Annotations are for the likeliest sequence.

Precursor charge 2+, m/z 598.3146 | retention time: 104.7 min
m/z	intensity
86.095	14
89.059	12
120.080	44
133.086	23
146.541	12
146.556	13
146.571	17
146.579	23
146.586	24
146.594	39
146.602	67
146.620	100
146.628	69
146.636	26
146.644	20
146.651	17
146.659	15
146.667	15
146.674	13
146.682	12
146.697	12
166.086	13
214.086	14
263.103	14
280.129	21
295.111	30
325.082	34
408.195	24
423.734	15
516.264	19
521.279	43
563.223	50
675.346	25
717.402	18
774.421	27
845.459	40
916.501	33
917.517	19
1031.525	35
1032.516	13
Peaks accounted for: 166.09 (y1), 280.13 (y2), 675.35 (y7), 295.11 (b2), 408.20 (b3), 521.28 (b4), 717.40 (b6), 774.42 (b7), 845.46 (b8), 916.50 (b9), 263.10 (y2-NH3), 1031.53 (y10-NH3), 86.10 (immonium L/I), 120.08 (immonium F)
Likeliest peptide: FM[+15.9949]ILPVGAANF 99%
PTMs: oxidation on M2
Chemical formula: C57H86N12O14S
Source protein: Alpha-enolase (ENO1, P06733)
Location: 168-178
Organism: Homo sapiens
Neutral mass: 1194.615 Da

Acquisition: Biological source: Homo sapiens. The sample: run type: fraction series; strain: SK-N-MC expressing HLA-A*02:01; material: cells; health: Ewing sarcoma; treatment: untreated; extract: HLA class I peptides (bb7.2 immunoprecipitation); fraction: 2. No protease digestion was performed before the peptides were measured. The spectra were recorded on Orbitrap Fusion.